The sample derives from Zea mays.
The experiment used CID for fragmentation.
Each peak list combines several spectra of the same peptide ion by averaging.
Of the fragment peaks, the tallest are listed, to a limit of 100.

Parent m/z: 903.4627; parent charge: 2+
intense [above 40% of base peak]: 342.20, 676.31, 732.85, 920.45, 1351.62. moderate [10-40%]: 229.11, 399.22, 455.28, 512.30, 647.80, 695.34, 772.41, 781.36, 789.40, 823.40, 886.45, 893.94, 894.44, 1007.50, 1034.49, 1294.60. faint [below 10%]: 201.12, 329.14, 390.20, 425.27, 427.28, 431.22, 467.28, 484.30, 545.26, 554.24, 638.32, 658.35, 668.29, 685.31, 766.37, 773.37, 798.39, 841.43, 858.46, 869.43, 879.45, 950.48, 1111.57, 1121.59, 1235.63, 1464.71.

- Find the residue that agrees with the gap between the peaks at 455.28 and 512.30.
  Peak-to-peak difference 57.02; matches glycine (G), residue mass 57.02.

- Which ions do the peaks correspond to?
  390.20,y4
638.32,y6 +FT
695.34,y7 +G
766.37,y8 +A
823.40,y9 +G
920.45,y10 +P
1034.49,y11 +N
1294.60,y13 +PY
647.80,y13^2+
1351.62,y14 +G
676.31,y14^2+
1464.71,y15 +I
732.85,y15^2+
789.40,y16^2+ +L
229.11,b2 +DI
342.20,b3 +L
455.28,b4 +I
512.30,b5 +G
772.41,b7 +PY
886.45,b8 +N
1111.57,b11 +PGA
869.43,b8-NH3
201.12,a2
427.28,a4
484.30,a5
858.46,a8
894.44,precursor-H2O^2+
431.22,int IGPY

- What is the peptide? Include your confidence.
  DILIGPYNPGAGFTGGTR
Reliability: 99%

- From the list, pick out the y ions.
  y4, y6, y7, y8, y9, y10, y11, y13, y14, y15 and y16.